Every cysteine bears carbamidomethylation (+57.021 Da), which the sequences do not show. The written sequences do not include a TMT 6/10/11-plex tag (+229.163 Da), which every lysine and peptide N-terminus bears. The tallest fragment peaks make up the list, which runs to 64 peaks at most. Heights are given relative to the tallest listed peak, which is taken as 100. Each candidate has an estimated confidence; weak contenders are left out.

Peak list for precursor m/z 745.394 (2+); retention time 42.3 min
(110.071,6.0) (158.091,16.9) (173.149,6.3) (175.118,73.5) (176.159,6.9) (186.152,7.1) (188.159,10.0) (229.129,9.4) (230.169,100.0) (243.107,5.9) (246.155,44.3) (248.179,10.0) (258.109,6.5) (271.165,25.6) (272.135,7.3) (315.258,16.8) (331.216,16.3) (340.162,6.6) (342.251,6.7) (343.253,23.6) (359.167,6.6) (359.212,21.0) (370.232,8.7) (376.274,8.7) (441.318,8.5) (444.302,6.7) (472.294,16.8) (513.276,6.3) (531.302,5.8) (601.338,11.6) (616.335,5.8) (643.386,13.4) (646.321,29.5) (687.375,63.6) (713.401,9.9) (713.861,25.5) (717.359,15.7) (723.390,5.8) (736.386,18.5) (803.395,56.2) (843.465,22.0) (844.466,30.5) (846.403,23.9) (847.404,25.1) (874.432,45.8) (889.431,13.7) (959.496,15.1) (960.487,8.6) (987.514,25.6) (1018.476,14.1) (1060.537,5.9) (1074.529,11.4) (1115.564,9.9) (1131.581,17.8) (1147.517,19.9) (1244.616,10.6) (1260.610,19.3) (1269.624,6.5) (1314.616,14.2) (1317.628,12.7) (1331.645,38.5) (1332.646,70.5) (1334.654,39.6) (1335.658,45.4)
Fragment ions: y1 (175.12) | y2 (246.16) | y5 (616.34) | y6 (687.38) | y8 (889.43) | y9 (1018.48) | y10 (1147.52) | b1 (343.25) | b2 (472.29) | b3 (601.34) | b5 (803.40) | b6 (874.43) | b7 (987.51) | b8 (1115.56) | b9 (1244.62) | y1-NH3 (158.09) | y2-NH3 (229.13) | a1 (315.26) | a2 (444.30) | precursor-H2O^2 (736.39) | whole tag (230.17)
Candidate: LEESDALQEAR [0.90]
Bonds covered: 9 of 10; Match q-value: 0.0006; Species: Mus musculus

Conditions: The study's record names Homo sapiens and Mus musculus. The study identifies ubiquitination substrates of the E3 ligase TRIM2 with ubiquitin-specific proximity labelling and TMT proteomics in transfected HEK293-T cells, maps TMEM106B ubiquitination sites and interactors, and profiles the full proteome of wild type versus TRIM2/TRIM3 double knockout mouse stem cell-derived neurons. Sample conditions: method: TMT isobaric labelling, high pH reversed-phase fractionation, nanoLC-MS/MS DDA; fraction: fraction 3. Proteins were cut into peptides with trypsin. Acquired with HCD fragmentation.